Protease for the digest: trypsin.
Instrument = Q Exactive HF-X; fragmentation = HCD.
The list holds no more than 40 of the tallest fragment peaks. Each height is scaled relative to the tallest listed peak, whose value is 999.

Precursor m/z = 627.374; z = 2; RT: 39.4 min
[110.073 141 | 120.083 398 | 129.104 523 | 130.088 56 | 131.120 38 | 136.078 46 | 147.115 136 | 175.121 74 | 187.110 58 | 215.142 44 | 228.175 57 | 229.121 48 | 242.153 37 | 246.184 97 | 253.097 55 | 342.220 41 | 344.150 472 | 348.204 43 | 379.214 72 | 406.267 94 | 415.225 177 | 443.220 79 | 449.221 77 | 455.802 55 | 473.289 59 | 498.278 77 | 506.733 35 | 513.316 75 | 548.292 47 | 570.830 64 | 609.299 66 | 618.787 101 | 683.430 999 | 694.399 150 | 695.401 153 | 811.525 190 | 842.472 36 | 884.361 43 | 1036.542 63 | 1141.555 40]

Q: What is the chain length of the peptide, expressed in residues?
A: Length: 12 residues.

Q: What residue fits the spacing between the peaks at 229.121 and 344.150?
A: The distance between the peaks is 115.029, which fits the residue mass of aspartate (D), 115.027.

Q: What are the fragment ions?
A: y1 +R at 175.121 | y5 at 473.289 | y7 +PI at 683.430 | y7²⁺ at 342.220 | y8 +K at 811.525 | y8²⁺ at 406.267 | y9²⁺ +V at 455.802 | y10²⁺ +D at 513.316 | y11²⁺ +D at 570.830 | b2 +LD at 229.121 | b3 +D at 344.150 | b4 +V at 443.220 | a4 at 415.225 | internal VK at 228.175 | internal LGA at 242.153

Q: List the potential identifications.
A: LDDVKPIGLGAR
Estimated confidence: near certain, 99%

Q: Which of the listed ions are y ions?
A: y1, y5, y7, y8, y9, y10 and y11.